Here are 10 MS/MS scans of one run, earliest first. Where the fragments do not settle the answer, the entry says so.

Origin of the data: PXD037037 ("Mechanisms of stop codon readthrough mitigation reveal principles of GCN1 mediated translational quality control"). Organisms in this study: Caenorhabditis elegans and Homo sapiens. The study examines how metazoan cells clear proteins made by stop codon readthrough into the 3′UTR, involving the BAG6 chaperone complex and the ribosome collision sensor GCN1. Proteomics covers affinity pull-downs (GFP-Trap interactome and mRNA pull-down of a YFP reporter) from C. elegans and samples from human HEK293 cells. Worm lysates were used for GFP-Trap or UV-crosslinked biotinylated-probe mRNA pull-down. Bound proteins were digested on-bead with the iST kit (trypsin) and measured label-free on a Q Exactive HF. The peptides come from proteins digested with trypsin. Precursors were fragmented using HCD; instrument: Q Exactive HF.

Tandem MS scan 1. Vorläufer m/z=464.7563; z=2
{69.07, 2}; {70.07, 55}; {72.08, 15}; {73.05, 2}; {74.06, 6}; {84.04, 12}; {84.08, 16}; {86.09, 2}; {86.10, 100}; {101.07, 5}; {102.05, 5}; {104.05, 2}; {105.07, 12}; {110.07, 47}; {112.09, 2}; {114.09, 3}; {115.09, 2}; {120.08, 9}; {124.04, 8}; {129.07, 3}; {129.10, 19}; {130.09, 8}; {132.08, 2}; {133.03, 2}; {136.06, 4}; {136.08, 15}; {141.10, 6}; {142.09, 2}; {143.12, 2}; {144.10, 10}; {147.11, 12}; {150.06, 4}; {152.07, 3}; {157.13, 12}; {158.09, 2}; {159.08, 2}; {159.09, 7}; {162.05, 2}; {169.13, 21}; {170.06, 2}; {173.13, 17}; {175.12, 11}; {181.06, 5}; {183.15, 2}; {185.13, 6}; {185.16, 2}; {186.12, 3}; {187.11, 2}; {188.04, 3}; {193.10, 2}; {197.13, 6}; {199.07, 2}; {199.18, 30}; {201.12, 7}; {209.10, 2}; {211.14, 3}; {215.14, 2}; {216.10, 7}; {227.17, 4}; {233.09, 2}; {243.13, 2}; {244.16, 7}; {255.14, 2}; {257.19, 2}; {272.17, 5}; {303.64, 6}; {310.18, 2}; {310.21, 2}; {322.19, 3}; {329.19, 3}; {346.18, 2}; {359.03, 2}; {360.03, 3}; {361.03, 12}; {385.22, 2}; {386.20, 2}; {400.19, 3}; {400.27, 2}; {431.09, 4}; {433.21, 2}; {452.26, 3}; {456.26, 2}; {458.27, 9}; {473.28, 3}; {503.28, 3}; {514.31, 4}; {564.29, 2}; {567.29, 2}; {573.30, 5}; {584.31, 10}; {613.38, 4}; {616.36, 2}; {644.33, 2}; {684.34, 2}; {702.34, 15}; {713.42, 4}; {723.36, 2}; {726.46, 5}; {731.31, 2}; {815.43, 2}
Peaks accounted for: immonium L/I at 86.10, immonium P at 70.07, a2 at 199.18, y5 at 702.34, immonium E-H2O at 84.04, y1 at 175.12, y3 at 458.27, immonium E at 102.05, y4 at 573.30, y2 at 272.17, b2 at 227.17, y1-NH3 at 158.09, immonium R-NH3 at 112.09, y5-H2O at 684.34, y6 at 815.43, y2-NH3 at 255.14
Call: LIEDK[+58.0055]PR - moderate, 75%
Measured neutral mass: 927.498 Da

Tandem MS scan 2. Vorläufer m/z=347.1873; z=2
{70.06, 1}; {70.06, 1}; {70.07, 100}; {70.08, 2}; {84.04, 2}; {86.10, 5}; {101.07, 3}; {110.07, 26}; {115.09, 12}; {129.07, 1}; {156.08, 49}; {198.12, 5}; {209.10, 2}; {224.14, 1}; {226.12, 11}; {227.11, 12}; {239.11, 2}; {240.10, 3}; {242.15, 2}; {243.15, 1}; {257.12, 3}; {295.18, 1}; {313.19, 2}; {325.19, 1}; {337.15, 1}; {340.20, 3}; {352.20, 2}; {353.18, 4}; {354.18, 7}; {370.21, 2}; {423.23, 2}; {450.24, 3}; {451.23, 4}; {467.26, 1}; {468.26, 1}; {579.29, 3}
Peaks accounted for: nothing assigned
Call: unidentified
Measured neutral mass: 692.360 Da

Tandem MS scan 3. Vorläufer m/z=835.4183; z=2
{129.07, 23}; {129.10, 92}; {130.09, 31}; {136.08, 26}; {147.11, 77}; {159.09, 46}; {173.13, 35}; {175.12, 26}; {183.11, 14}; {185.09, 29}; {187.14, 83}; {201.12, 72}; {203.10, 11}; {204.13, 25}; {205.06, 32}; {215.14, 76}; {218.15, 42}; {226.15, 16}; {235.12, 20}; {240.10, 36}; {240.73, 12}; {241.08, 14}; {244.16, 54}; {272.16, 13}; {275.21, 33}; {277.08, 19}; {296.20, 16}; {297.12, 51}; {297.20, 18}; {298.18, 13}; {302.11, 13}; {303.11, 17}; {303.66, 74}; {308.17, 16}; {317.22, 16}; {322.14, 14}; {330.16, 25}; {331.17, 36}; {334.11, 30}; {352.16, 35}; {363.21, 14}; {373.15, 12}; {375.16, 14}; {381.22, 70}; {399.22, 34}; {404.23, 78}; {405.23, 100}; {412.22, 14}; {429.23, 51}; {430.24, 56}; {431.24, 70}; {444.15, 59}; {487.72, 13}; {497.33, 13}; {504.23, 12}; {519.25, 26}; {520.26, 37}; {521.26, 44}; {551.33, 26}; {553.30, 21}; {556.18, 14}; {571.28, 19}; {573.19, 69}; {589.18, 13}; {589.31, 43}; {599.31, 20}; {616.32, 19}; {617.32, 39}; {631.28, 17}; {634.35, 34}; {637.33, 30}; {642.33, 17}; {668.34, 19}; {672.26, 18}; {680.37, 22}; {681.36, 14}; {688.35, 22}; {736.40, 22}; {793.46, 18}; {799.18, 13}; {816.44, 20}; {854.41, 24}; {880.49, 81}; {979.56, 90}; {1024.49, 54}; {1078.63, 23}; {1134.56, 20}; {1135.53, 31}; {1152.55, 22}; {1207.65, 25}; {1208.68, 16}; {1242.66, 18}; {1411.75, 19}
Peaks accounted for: y1-H2O at 129.10, y9 at 979.56, y8 at 880.49, y1 at 147.11, y3 at 381.22, b5-H2O at 573.19, b4-H2O at 444.15, y2 at 244.16, internal VSIE at 429.23, b3-H2O at 297.12, b2-H2O at 240.10, y1-NH3 at 130.09, internal GM[+15.9949]E at 334.11, y5 at 551.33, y11 at 1207.65, internal SIE at 330.16, y10 at 1078.63, y6 at 680.37, b6-H2O at 672.26, y7 at 793.46, y2-H2O at 226.15, internal GIH at 308.17, y3-H2O at 363.21, b2-NH3 at 241.08
Call: EQGM[+15.9949]EVVSIEGIHPK isolated at M+1 - very high, 99%
Modifications: oxidation on M4
Intensity explained: 33%
Measured neutral mass: 1668.822 Da (M+1 peak)

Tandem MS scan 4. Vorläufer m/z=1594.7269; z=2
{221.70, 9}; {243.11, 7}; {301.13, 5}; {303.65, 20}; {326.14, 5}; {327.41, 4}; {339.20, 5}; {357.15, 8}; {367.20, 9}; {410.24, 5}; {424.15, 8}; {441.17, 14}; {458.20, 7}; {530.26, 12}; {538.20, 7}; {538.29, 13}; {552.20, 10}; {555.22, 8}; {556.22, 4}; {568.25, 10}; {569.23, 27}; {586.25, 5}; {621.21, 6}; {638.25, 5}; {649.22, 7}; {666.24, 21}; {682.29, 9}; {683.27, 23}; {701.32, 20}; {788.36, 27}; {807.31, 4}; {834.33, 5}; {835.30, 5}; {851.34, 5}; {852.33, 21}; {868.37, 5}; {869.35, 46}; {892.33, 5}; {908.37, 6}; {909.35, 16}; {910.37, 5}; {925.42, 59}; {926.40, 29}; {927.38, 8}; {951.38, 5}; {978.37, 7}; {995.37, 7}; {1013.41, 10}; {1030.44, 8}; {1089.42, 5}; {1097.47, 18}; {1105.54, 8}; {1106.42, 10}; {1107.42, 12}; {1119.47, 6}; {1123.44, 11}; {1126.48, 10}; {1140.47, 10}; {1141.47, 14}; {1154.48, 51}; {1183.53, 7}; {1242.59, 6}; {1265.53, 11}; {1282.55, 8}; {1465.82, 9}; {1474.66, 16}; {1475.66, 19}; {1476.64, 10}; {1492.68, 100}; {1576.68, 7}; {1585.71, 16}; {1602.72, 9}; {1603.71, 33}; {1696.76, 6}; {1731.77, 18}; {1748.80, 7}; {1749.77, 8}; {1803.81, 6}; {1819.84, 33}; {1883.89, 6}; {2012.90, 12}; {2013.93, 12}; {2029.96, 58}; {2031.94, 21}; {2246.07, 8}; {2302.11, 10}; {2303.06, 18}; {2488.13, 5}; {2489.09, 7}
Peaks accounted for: y14 at 1492.68, y8 at 925.42, y19 at 2029.96, y11 at 1154.48, b7-NH3 at 869.35, y17 at 1819.84, y15-NH3 at 1603.71, y7 at 788.36, b5-NH3 at 569.23, b6-NH3 at 683.27, y6 at 701.32, y14-NH3 at 1475.66, y16-NH3 at 1731.77, y10 at 1097.47, precursor-NH3^2 at 1585.71, y14-H2O at 1474.66, b4-NH3 at 441.17, b10-NH3 at 1141.47, y4 at 530.26, y12-NH3 at 1265.53, b5-H2O at 568.25, b9-NH3 at 1013.41, b10-H2O at 1140.47, y22 at 2302.11, b6-H2O at 682.29, y15-H2O at 1602.72, y3 at 367.20, b9 at 1030.44, y12 at 1282.55, b4 at 458.20, internal NQ at 243.11, y16 at 1748.80, y8-NH3 at 908.37, b3-H2O at 326.14, internal QPI at 339.20, y23 at 2488.13, b5 at 586.25, b7-H2O at 868.37, internal QPIA at 410.24, internal NW at 301.13
Call: QTNNQNWGSQPIAQQPLQGGDHSGNYGYK isolated at M+1 - low, 55%; else QTNNQNWGSQ[+0.9840]PIAQQPLQGGDHSGNYGYK - very low, 35%
The extra dalton could be deamidation or an isotope peak.
Measured neutral mass: 3187.439 Da (M+1 peak)

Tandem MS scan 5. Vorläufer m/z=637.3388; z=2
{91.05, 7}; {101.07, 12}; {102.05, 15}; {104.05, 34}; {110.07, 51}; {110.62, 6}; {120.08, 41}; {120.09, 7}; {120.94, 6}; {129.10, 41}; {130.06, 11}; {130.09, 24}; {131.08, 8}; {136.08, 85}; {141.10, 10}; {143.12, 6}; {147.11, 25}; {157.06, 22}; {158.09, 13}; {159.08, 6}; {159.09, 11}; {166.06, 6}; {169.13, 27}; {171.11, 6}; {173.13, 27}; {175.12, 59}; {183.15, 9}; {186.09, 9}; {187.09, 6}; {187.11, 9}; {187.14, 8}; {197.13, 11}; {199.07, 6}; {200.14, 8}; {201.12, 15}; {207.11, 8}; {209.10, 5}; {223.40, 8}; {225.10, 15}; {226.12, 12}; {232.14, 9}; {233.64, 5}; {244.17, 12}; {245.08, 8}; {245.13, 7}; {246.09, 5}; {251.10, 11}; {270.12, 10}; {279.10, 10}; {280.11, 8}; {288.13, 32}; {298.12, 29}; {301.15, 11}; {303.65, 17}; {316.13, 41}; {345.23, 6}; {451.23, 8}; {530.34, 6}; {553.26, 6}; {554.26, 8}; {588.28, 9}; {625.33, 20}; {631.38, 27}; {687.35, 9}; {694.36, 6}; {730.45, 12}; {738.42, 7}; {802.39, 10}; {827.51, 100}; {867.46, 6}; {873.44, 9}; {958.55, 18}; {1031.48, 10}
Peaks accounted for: y7 at 827.51, y1 at 175.12, b2 at 316.13, immonium M at 104.05, a2 at 288.13, b2-H2O at 298.12, y5 at 631.38, y8 at 958.55, a1 at 102.05, y1-NH3 at 158.09, y6 at 730.45, immonium W at 159.09, y2 at 232.14, y3 at 345.23, y4 at 530.34
Call: EWMPVTK[+57.0215]LGR - high, 90%
Modifications: carbamidomethylation on K7
Intensity explained: 35%
Measured neutral mass: 1272.663 Da

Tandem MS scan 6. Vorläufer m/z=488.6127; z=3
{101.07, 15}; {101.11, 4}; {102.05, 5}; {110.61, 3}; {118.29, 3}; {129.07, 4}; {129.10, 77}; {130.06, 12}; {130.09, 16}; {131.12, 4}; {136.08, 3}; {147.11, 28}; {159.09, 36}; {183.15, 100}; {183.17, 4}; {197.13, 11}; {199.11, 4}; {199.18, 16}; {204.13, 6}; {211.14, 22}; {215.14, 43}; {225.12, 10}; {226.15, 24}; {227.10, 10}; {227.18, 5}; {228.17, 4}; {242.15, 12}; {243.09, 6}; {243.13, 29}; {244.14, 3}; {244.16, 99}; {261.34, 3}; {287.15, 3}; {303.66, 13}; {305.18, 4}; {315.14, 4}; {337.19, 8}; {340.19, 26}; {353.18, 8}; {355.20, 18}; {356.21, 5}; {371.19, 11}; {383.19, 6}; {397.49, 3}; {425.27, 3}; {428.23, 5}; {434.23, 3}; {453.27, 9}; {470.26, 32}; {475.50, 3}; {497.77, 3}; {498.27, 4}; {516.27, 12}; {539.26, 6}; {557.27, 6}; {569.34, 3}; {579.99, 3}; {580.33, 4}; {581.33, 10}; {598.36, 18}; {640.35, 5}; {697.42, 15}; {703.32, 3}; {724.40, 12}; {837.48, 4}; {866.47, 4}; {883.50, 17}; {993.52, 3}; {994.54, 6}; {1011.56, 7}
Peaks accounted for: a2 at 183.15, y2 at 244.16, y1-H2O at 129.10, internal IE-CO at 215.14, immonium W at 159.09, y4 at 470.26, internal IE at 243.13, y1 at 147.11, b3 at 340.19, y2-H2O at 226.15, b2 at 211.14, y5 at 598.36, y3-H2O at 355.20, y7 at 883.50, y1-NH3 at 130.09, immonium Q at 101.07, y6 at 697.42, internal IQ at 242.15, internal EIQ at 371.19, b5 at 581.33, internal IE-H2O at 225.12, internal PE at 227.10, b4 at 453.27, internal EIQ-H2O at 353.18, y8 at 1011.56, internal EIQW at 557.27, y8-NH3 at 994.54, immonium E at 102.05, internal IQW at 428.23, immonium K at 101.11, internal QW at 315.14, b7 at 866.47, internal PE-CO at 199.11, internal VK at 228.17, y8-NH3^2 at 497.77, internal QW-CO at 287.15, a4 at 425.27
Call: PIEIQWVKPEPK - very high, 99%
Modifications: none
Intensity explained: 80%
Measured neutral mass: 1462.816 Da

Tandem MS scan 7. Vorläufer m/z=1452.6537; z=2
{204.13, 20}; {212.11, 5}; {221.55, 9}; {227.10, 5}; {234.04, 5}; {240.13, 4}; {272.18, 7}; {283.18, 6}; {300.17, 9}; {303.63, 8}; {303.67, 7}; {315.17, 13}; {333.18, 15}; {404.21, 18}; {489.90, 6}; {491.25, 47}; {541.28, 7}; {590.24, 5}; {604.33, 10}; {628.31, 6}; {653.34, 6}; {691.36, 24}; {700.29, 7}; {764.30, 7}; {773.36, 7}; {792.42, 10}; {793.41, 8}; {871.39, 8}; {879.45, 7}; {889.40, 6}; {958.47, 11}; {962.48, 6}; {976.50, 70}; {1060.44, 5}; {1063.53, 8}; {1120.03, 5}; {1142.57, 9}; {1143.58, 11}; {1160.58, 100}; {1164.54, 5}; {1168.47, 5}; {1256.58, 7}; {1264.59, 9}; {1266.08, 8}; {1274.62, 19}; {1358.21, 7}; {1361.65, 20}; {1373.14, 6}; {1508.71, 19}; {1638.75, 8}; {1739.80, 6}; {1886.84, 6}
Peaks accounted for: y12 at 1160.58, y10 at 976.50, y5 at 491.25, y7 at 691.36, y2 at 204.13, y14 at 1361.65, y13 at 1274.62, y15 at 1508.71, y4 at 404.21, y3 at 333.18, y3-H2O at 315.17, y10-H2O at 958.47, y12-H2O isotope at 1143.58, y6 at 604.33, y8 at 792.42, y12-H2O at 1142.57, b2 at 300.17, y11 at 1063.53, b8-H2O at 871.39, b5-H2O at 541.28, a2 at 272.18, y9 at 879.45, b8 at 889.40, b6-H2O at 628.31
Call: LWTSASDQQM[+15.9949]TEFSNPSPSTSISAEGK isolated at M+2 - high, 95%
Modifications: oxidation on M10
Intensity explained: 73%
Measured neutral mass: 2903.293 Da (M+2 peak)

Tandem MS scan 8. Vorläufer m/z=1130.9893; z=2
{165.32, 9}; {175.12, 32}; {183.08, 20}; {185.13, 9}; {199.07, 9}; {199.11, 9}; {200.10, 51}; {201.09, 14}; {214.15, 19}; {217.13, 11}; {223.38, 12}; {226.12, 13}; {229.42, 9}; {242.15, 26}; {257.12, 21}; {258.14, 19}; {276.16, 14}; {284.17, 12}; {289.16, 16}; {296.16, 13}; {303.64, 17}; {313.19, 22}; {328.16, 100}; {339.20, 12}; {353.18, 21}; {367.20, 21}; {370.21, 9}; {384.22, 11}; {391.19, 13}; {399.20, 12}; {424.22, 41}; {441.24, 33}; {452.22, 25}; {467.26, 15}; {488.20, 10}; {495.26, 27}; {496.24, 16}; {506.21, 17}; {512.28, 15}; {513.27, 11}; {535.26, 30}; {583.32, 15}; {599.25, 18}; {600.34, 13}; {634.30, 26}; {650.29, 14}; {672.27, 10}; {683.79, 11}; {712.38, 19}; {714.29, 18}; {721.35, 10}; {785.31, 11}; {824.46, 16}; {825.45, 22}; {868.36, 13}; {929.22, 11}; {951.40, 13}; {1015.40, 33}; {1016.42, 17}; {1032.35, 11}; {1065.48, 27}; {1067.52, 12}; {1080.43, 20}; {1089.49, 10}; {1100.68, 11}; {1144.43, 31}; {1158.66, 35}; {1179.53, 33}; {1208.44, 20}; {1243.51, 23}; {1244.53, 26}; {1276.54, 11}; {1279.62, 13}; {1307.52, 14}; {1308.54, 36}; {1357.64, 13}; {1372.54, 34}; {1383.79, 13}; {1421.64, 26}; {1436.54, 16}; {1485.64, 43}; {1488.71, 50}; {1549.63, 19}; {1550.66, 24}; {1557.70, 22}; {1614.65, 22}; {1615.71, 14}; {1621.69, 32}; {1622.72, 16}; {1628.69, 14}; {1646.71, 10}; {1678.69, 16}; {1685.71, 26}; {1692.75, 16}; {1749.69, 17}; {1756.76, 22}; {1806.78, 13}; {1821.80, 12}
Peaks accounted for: b3 at 328.16, b2 at 200.10, y12-CH4SO at 1485.64, b4-NH3 at 424.22, y11-CH4SO at 1372.54, b4 at 441.24, y1 at 175.12, y9-CH4SO at 1144.43, y4-CH4SO at 535.26, b5-NH3 at 495.26, y14-CH4SO at 1685.71, y3 at 452.22, y10-CH4SO at 1243.51, internal QLA at 313.19, b8 at 825.45, y15-CH4SO at 1756.76, y9 at 1208.44, b2-NH3 at 183.08, y12 at 1549.63, y5 at 714.29, y4 at 599.25, y14 at 1749.69, y2 at 289.16, y13 at 1678.69, y11 at 1436.54, b6 at 583.32, b5 at 512.28, y10 at 1307.52, y5-CH4SO at 650.29, y6 at 785.31, internal QLAA at 384.22, internal QQL at 370.21
Call: AQQLAAELEVEM[+31.9898]MADM[+15.9949]YNR - low, 50%; else AQQLAAELEVEMM[+31.9898]ADM[+15.9949]YNR - very low, 35%
These differ only in where the modification sits.
Measured neutral mass: 2259.964 Da

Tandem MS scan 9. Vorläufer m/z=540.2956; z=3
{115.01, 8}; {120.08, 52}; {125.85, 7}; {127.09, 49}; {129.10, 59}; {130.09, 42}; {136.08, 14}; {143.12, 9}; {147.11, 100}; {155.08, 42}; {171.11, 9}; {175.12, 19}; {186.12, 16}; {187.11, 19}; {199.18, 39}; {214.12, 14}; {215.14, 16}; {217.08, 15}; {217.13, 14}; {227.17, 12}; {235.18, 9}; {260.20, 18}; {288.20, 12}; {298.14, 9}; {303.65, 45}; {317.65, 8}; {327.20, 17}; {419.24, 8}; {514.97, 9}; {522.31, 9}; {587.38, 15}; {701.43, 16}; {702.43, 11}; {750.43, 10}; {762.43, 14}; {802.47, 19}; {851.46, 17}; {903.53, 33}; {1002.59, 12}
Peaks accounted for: immonium F at 120.08, a2 at 127.09, b2 at 155.08, y7 at 903.53, y1 at 175.12, y6 at 802.47, y5 at 701.43, y4 at 587.38, y8 at 1002.59, y2 at 288.20
Call: GPFTDVVTTNLK[+58.0055]LR - moderate, 75%
Measured neutral mass: 1617.865 Da

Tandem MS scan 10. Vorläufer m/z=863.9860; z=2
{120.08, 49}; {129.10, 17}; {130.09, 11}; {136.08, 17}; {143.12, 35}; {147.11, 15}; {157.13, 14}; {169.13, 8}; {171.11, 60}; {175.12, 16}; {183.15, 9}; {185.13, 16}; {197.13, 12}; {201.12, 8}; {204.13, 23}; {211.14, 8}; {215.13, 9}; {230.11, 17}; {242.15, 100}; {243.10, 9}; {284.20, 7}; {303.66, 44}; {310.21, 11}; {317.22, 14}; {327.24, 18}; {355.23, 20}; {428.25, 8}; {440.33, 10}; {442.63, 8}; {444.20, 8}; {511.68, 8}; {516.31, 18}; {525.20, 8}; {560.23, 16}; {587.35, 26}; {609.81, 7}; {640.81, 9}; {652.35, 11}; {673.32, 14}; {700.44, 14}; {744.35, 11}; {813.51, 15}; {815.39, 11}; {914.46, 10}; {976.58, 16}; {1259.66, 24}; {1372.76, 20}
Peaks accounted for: b3 at 242.15, b2 at 171.11, a2 at 143.12, y6 at 587.35, y12 at 1259.66, y2 at 204.13, b4 at 355.23, a4 at 327.24, y5 at 516.31, immonium Y at 136.08, y1-H2O at 129.10, internal LA at 185.13, y9 at 976.58, y1 at 147.11, y8 at 813.51, y7 at 700.44, y3 at 317.22, internal LA-CO at 157.13, y1-NH3 at 130.09, b9 at 914.46, y4-NH3 at 428.25
Call: GLALLN[-17.0265]GEYLLAAQLGK - moderate, 70%
Measured neutral mass: 1725.957 Da